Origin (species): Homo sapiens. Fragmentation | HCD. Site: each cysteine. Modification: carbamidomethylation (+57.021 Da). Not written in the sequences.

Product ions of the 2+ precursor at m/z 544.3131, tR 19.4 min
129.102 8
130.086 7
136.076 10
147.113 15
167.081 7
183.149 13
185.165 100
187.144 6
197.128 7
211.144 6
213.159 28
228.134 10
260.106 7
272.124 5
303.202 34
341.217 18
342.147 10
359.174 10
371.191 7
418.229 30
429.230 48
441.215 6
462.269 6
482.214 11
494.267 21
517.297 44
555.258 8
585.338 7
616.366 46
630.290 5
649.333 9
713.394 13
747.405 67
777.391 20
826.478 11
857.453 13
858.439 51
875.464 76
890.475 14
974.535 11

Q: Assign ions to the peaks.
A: 129.102 (y(1)-H2O); 130.086 (y(1)-NH3); 147.113 (y(1)); 185.165 (a(2)); 213.159 (b(2)); 228.134 (internal VQ); 260.106 (internal QM); 272.124 (internal VDG); 303.202 (y(3)); 341.217 (b(3)); 359.174 (internal VQM); 371.191 (internal VVDG); 418.229 (y(4)); 429.230 (y(8)-H2O^2); 517.297 (y(5)); 616.366 (y(6)); 747.405 (y(7)); 857.453 (y(8)-H2O); 858.439 (y(8)-NH3); 875.464 (y(8)); 974.535 (y(9))

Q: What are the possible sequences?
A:
* LVQMVVDGVK, 0.99

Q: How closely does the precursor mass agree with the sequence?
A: The mass error is +0.9 ppm, as the calculated m/z is 544.3126.

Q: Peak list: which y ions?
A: y1, y3, y4, y5, y6, y7, y8 and y9.